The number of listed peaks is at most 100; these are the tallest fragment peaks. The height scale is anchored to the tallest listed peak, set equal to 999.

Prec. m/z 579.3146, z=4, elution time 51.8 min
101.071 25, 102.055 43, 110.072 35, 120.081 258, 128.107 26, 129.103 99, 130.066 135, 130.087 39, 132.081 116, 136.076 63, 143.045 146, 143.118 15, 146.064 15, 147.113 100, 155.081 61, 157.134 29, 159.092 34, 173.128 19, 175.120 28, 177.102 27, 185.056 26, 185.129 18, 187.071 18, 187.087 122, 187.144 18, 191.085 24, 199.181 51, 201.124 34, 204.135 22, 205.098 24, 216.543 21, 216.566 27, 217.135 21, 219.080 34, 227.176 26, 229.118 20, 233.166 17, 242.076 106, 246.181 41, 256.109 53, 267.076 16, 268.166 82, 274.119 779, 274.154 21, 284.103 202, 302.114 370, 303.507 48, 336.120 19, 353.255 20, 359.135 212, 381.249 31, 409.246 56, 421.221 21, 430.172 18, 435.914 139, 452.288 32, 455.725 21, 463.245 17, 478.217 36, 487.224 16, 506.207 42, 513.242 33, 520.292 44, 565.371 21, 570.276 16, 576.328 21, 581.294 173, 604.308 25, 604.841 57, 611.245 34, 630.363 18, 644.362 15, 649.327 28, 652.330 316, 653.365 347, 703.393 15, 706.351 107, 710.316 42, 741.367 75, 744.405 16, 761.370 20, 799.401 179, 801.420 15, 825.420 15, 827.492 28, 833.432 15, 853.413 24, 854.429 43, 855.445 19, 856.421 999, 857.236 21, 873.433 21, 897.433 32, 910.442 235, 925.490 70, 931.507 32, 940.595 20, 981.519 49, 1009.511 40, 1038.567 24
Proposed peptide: RTYVEGFGVPGLIAIHQNGTGK
Confidence: near certain, 99%
PTMs: none
Molecular formula: C104H164N30O30
Monoisotopic mass: 2313.2230 Da
Bond coverage: 15 of 21
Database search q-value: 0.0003
Stretches of unproven order: R1-Y3, A14-I15, Q17-T20
Annotation:
147.113: y_1
204.135: y_2
604.308: y_6
741.367: y_7
925.490: y_9
463.245: y_9^2
1038.567: y_10
576.328: y_11^2
604.841: y_12^2
653.365: y_13^2
435.914: y_13^3
421.221: b_3
520.292: b_4
649.327: b_5
706.351: b_6
853.413: b_7
910.442: b_8
455.725: b_8^2
1009.511: b_9
129.103: y_1-H2O
130.087: y_1-NH3
644.362: y_13-H2O^2
981.519: a_9
268.166: PGL internal
381.249: PGLI internal
452.288: PGLIA internal
565.371: PGLIAI internal
101.071: Q immonium
102.055: E immonium
110.072: H immonium
120.081: F immonium
136.076: Y immonium

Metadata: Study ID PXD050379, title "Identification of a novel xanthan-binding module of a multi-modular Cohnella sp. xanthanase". Species: Cohnella sp. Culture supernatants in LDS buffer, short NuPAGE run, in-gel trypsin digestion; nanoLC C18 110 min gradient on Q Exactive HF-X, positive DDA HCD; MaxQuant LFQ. Conditions of this sample: strain: 56 VKM B-36720; genome: JAZDQE000000000; material: culture supernatant (secretome); extract: in-gel tryptic digest. Digestion of the proteins employed trypsin. Fragmentation = HCD.